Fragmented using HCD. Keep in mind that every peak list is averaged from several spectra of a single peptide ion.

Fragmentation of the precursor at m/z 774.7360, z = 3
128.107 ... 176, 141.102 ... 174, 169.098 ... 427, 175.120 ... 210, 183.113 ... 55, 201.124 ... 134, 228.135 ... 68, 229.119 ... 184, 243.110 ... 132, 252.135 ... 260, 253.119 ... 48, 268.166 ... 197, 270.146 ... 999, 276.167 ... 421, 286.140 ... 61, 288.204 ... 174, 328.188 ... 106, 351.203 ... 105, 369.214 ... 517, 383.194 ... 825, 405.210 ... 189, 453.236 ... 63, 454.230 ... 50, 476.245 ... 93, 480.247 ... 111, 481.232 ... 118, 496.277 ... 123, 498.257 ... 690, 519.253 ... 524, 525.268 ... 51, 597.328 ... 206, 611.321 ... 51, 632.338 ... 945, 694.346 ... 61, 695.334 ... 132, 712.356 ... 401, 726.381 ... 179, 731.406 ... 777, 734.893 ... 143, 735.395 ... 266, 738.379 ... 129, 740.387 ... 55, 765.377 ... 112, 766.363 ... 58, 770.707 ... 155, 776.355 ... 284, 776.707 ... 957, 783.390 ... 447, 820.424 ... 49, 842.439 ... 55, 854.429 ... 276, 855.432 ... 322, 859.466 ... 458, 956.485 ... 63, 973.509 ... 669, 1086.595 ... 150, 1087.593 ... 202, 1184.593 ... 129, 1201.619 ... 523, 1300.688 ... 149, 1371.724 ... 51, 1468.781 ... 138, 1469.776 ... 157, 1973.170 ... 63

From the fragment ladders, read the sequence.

With m/z 774.7360 and charge 3+, the precursor has a neutral mass of 2321.186 Da.

The y-ion series, read from the C-terminus, with a start of 19.018 (water plus a proton):
y1 175.120: +156.102 = R
y2 276.167: +101.047 = T
y3 405.210: +129.043 = E
y4 519.253: +114.043 = N
y5 632.338: +113.085 = L/I
y6 731.406: +99.068 = V
y7 859.466: +128.060 = Q
y8 973.509: +114.043 = N
y9 1086.595: +113.086 = L/I
y10 1201.619: +115.024 = D
y11 1300.688: +99.069 = V
y12 1371.724: +71.036 = A
y13 1468.781: +97.057 = P
The gap from the last y ion to the whole peptide (MH+) is 853.41, which corresponds to residues not identified by this step

b-ion ladder, read starting at the N-terminus, from a single proton (1.007):
b ion 270.146: +269.139 = residues not identified by this step
b ion 369.214: +99.068 = V
b ion 498.257: +129.043 = E
b ion 597.328: +99.071 = V
b ion 712.356: +115.028 = D
b ion 783.390: +71.034 = A
b ion 854.429: +71.039 = A

The steps fix (269.139 Da)VEVDAAPAVDLNQVLNETR, where a mass stands for residues that they leave open. L stands for leucine or isoleucine, which have the same mass.

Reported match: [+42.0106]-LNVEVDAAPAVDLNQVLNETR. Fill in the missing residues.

269.139 Da is [+42.0106]-LN, whose residues add up to 269.138.
The whole peptide comes to 2321.186 Da, against 2321.186 measured.

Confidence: confident
Fragment annotation:
mz,ion
128.107,a1
141.102,int. AP-CO
169.098,int. AP
175.120,y1
201.124,int. VE-CO
228.135,int. LN
229.119,int. VE
243.110,int. NQ
252.135,b2-H2O
253.119,b2-NH3
268.166,int. PAV
270.146,b2
276.167,y2
286.140,int. VDA
328.188,int. VEV
351.203,b3-H2O
369.214,b3
383.194,int. PAVD
405.210,y3
480.247,b4-H2O
481.232,b4-NH3
496.277,int. PAVDL
498.257,b4
519.253,y4
597.328,b5
632.338,y5
694.346,b6-H2O
712.356,b6
726.381,y13-NH3 2+
731.406,y6
734.893,y13 2+
765.377,b7-H2O
766.363,b7-NH3
783.390,b7
842.439,y7-NH3
854.429,b8
859.466,y7
956.485,y8-NH3
973.509,y8
1086.595,y9
1087.593,y9 M+1
1184.593,y10-NH3
1201.619,y10
1300.688,y11
1371.724,y12
1468.781,y13
1469.776,y13 M+1